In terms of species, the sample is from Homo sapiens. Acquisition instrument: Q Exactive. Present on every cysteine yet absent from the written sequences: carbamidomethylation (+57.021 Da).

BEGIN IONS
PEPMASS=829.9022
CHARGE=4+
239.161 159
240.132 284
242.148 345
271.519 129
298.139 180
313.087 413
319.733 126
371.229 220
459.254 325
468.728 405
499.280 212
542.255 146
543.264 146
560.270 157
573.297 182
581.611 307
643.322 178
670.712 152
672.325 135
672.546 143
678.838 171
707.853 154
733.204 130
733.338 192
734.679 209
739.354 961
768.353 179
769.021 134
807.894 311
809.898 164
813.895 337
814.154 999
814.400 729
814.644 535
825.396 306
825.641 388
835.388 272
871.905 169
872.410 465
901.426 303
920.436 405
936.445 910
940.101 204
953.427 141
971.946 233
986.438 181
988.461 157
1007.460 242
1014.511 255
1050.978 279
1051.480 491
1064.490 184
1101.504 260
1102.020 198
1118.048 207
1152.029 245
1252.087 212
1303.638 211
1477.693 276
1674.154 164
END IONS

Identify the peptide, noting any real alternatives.
KEIQWESLTTSAAEGAHPSPLM[Oxidation]PHENPASGK (high, 99%)

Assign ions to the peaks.
b2-H2O at 240.132; int. IQ at 242.148; b3 at 371.229; y5 at 459.254; y9^2+ at 468.728; b4 at 499.280; y10^2+ at 542.255; y6 at 573.297; y17^3+ at 581.611; b11-H2O^2+ at 643.322; b12-H2O^2+ at 678.838; y22^3+ at 734.679; y14^2+ at 739.354; y23^3+ at 768.353; y15^2+ at 807.894; p-CH4SO^4+ at 813.895; p-CH4SO^4+ iso1 at 814.154; b6 at 814.400; p-H2O^4+ at 825.396; p-NH3^4+ at 825.641; y17^2+ at 871.905; b24^3+ at 872.410; b7 at 901.426; b17^2+ at 920.436; y9 at 936.445; y27^3+ at 940.101; b26^3+ at 953.427; y19^2+ at 971.946; y20^2+ at 1007.460; b8 at 1014.511; y21^2+ at 1050.978; y21^2+ iso1 at 1051.480; y22^2+ at 1101.504; y22^2+ iso1 at 1102.020; y23^2+ at 1152.029; y25^2+ at 1252.087; b11 at 1303.638; y14 at 1477.693

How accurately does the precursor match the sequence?
Using the theoretical m/z of 829.9030, one obtains an error of -1.0 ppm.